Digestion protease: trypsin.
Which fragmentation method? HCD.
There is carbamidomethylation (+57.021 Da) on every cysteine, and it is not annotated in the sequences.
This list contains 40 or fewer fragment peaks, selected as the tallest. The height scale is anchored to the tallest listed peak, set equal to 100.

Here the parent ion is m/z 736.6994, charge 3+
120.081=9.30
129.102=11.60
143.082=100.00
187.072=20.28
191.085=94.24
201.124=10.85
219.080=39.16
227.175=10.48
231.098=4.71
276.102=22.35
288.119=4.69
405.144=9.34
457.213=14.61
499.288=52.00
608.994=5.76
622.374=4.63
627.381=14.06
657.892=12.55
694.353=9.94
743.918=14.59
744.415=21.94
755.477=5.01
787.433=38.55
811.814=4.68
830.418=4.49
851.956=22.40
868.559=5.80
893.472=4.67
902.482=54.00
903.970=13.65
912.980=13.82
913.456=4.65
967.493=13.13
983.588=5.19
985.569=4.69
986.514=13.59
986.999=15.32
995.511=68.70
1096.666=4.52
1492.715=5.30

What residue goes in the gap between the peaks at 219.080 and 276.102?
Spacing 57.022 -> glycine (G), residue mass 57.021.

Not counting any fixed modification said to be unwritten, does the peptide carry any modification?
No, there is none to report.

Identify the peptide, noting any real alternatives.
SMGETESGDAFLDLKKPPASK
Match probability: 99%

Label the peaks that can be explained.
| m/z | ion |
|---|---|
| 499.288 | y5+ |
| 627.381 | y6+ |
| 755.477 | y7+ |
| 868.559 | y8+ |
| 983.588 | y9+ |
| 1096.666 | y10+ |
| 622.374 | y11++ |
| 657.892 | y12++ |
| 743.918 | y14++ |
| 787.433 | y15++ |
| 851.956 | y16++ |
| 902.482 | y17++ |
| 995.511 | y19++ |
| 219.080 | b2+ |
| 276.102 | b3+ |
| 405.144 | b4+ |
| 129.102 | y1-H2O+ |
| 893.472 | y17-H2O++ |
| 986.999 | y19-NH3++ |
| 191.085 | a2+ |
| 187.072 | int. GE |
| 231.098 | int. ET |
| 288.119 | int. GET |
| 120.081 | imm. F |
| 744.415 | y14++ iso1 |

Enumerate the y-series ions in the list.
y5, y6, y7, y8, y9, y10, y11, y12, y14, y15, y16, y17 and y19.